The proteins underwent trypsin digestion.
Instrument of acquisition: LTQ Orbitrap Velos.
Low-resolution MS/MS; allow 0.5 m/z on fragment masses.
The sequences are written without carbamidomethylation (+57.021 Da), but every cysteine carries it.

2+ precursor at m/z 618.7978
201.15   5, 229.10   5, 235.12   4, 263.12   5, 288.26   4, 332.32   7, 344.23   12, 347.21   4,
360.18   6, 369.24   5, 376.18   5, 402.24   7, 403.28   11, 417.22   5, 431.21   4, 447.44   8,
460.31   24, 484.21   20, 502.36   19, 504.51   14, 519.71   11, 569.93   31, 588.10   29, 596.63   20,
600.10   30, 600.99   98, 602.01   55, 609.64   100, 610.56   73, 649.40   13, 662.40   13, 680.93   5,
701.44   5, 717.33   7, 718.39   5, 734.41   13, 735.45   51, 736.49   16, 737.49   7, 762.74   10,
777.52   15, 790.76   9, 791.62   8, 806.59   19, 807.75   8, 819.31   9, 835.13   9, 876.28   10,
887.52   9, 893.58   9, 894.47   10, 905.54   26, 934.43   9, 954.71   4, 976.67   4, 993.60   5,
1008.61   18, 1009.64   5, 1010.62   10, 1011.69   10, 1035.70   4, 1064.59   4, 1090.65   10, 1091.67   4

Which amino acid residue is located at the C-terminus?
Lysine, written K.

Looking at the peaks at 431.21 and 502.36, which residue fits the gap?
Gap: 71.15 | Match: alanine (A) | Residue mass: 71.04

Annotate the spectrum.
- 332.32: y3
- 460.31: y5
- 735.45: y7
- 806.59: y8
- 893.58: y9
- 447.44: y9(2+)
- 1008.61: y10
- 229.10: b2
- 344.23: b3
- 431.21: b4
- 502.36: b5
- 649.40: b6
- 777.52: b7
- 905.54: b9
- 1090.65: b11
- 484.21: b5-18
- 887.52: b9-18
- 201.15: a2
- 403.28: y4 or a4
- 609.64: precursor-18(2+)
- 736.49: y7 isotope
- 807.75: y8 isotope
- 1009.64: y10 isotope
- 1091.67: b11 isotope

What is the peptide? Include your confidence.
DLDSAFQGAGQK, very strong, 99%

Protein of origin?
HP domain-containing protein (POPTR_018G089700, A0A2K1WY76, Populus trichocarpa), residues 7 to 18 (other genes whose proteins hold it: 3).